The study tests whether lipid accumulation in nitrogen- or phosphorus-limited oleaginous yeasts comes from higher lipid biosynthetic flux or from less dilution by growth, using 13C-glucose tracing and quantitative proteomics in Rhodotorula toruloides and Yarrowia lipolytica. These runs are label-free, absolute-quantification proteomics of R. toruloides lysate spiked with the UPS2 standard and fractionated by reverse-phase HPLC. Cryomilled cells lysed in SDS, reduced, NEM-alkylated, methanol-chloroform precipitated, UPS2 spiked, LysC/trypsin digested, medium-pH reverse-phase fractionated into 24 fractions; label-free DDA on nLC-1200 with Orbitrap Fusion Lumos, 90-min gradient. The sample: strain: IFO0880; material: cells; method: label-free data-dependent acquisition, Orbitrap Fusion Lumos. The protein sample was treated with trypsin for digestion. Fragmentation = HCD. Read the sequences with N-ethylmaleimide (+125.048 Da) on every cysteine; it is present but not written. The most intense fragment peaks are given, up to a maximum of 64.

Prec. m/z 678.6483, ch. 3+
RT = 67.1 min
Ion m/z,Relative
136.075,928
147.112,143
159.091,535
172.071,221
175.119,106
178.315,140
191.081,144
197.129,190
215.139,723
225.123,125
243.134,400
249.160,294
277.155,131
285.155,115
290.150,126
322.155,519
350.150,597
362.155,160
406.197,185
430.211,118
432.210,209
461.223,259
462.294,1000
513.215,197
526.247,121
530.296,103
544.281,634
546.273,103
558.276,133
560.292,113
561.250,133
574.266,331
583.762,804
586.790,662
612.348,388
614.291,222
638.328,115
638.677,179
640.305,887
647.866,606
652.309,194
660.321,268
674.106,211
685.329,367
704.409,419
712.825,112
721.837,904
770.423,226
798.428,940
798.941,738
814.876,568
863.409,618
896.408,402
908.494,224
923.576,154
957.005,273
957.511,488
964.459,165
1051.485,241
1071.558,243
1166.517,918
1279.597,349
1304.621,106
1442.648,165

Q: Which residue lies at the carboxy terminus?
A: Lysine, K.

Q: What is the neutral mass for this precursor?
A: (m/z − 1.00728) × 3 = 2032.923 Da.

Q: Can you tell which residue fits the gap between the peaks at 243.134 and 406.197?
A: The observed gap, 163.063, agrees with the residue mass of tyrosine (Y), 163.063.

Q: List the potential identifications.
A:
- ELYWYLDSTPTHSYMK, probability 0.99

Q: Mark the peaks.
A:
136.075: Y immonium
147.112: y1+
159.091: W immonium
215.139: a2+
225.123: b2-H2O+
243.134: b2+
249.160: int LY-CO
277.155: int LY
322.155: int YW-CO
350.150: int YW
406.197: b3+
432.210: y7++
513.215: int YWY
526.247: y9++
574.266: b4-H2O+
583.762: y10++
640.305: y11++
712.825: y12-H2O++
721.837: y12++
814.876: y13++
863.409: y7+
896.408: y14++
964.459: y8+
1051.485: y9+
1166.517: y10+
1279.597: y11+

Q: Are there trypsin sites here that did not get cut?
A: None were missed.

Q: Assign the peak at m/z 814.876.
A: Peak at m/z 814.876, assigned y13++: the last 13 residues (WYLDSTPTHSYMK), charge 2+.